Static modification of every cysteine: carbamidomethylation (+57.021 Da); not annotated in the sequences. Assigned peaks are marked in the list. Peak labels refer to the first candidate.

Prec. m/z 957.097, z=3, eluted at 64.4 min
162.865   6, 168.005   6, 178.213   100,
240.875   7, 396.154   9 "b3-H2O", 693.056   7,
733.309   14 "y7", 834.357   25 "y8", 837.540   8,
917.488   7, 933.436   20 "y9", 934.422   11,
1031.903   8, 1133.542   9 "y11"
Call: YSYISYSNNK[GG]DGETSLVTGEADEGR
Confidence: 60%
Runners-up: anything else - 40%

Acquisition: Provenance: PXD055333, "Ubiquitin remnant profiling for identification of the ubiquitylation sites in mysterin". In terms of species, the sample is from Homo sapiens. The digest was prepared with trypsin. Acquisition: HCD on Orbitrap Fusion Lumos.